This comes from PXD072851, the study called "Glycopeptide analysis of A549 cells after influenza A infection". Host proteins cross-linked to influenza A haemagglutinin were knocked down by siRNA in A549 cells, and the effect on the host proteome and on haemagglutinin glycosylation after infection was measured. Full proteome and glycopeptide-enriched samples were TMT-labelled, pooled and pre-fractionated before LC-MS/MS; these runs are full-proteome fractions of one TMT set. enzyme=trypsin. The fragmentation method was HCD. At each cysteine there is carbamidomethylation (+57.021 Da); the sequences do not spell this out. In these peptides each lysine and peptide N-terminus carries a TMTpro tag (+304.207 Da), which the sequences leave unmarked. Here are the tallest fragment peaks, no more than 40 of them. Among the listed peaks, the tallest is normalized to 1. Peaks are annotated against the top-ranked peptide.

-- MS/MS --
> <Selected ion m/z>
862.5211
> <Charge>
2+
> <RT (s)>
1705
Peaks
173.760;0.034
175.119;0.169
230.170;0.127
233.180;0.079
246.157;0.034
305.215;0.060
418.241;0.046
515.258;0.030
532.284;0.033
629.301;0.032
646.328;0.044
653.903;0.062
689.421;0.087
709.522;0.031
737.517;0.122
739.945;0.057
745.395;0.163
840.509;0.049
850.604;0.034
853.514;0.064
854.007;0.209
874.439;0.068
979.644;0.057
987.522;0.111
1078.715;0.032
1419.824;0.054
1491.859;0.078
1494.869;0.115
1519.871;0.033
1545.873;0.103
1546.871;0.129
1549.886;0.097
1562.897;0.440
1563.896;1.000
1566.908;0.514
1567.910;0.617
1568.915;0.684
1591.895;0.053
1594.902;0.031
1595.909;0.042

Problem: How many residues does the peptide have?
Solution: The peptide has 10 residues.

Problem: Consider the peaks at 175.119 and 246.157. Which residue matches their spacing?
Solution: That is a gap of 71.038, so it matches alanine (A) (residue mass 71.037).

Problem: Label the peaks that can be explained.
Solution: 175.119 is y1; 246.157 is y2; 418.241 is y4; 532.284 is y5; 646.328 is y6; 745.395 is y7; 874.439 is y8; 987.522 is y9; 737.517 is b1; 850.604 is b2; 979.644 is b3; 1078.715 is b4; 653.903 is b6(2+); 689.421 is b7(2+); 739.945 is b8(2+); 515.258 is y5-NH3; 629.301 is y6-NH3; 709.522 is a1; 853.514 is precursor-H2O(2+); 854.007 is precursor-NH3(2+); 305.215 is cleaved tag

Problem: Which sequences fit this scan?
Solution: KIEVNNATAR
Match confidence: 99%
Next best: none in contention

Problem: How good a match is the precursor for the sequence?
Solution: From the calculated m/z, 862.5192, an error of +2.3 ppm follows.

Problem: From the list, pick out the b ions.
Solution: b1, b2, b3, b4, b6, b7 and b8.

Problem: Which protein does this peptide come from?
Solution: RNA binding protein fox-1 homolog 1 (RBFOX1, Q9NWB1, Homo sapiens), residues 185 to 194; number of other genes with the same peptide: 2.